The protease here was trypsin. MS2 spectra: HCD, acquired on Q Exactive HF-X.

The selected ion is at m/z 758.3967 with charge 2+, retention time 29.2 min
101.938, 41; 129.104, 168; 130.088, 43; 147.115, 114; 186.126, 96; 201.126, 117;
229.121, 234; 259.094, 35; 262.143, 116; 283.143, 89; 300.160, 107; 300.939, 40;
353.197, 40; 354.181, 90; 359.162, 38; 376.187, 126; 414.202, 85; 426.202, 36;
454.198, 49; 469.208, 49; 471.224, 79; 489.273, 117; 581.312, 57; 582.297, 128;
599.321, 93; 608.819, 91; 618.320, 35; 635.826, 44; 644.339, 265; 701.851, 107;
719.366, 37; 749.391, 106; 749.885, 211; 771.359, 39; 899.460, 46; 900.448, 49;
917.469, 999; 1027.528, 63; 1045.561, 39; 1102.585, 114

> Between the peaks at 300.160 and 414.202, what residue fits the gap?
Measured gap 114.042 versus residue mass 114.043: a match to asparagine (N).

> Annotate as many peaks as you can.
  129.10 y1-H2O
  130.09 y1-NH3
  147.12 y1
  186.13 internal-GK
  201.13 a2
  229.12 b2
  262.14 y2
  300.16 b3
  359.16 y3-NH3
  376.19 y3
  414.20 b4
  454.20 b5-NH3
  471.22 b5
  489.27 y4
  581.31 b6-H2O
  582.30 b6-NH3
  599.32 b6
  608.82 y11 2+
  618.32 y5
  635.83 y12-NH3 2+
  644.34 y12 2+
  701.85 y13 2+
  719.37 y6
  749.39 parent-H2O 2+
  749.89 parent-NH3 2+
  899.46 y8-H2O
  900.45 y8-NH3
  917.47 y8
  1045.56 y9
  1102.59 y10

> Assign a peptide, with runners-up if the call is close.
1. LDANGKPTTELNDK	very high

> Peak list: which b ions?
b2, b3, b4, b5 and b6.

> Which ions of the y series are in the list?
y1, y2, y3, y4, y5, y6, y8, y9, y10, y11, y12 and y13.

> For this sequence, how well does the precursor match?
Theory gives m/z 758.3861; the error is then +14.0 ppm.

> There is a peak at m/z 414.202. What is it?
The peak at m/z 414.202 belongs to b4, i.e. the first 4 residues (LDAN), charge 1+.